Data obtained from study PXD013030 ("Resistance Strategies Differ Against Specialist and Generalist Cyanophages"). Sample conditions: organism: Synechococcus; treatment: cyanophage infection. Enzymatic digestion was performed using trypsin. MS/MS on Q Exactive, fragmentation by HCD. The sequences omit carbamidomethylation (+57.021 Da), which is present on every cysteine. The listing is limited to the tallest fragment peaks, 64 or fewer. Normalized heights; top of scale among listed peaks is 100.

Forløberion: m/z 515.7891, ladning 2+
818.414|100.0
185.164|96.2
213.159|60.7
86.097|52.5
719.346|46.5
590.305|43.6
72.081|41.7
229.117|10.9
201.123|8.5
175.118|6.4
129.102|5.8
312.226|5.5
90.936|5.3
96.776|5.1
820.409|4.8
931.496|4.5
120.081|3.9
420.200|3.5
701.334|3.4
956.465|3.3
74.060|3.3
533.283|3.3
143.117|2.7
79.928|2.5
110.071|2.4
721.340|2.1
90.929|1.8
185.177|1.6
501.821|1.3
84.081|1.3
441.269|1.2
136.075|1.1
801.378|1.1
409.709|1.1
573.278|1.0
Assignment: VIVEGLNMR
Conf.: 99%
Error: -0.4 ppm; Matched intensity: 91%; Cleavages seen: 7 of 8; Neutral mass: 1029.564 Da; Stretches of unproven order: N7-M8
Identified fragments: 818.414 is y(7); 185.164 is a(2); 213.159 is b(2); 86.097 is imm. L/I; 719.346 is y(6); 590.305 is y(5); 72.081 is imm. V; 229.117 is int. VE; 201.123 is int. VE-CO; 175.118 is y(1); 312.226 is b(3); 931.496 is y(8); 420.200 is y(3); 701.334 is y(6)-H2O; 533.283 is y(4); 441.269 is b(4); 409.709 is y(7)++; 573.278 is y(5)-NH3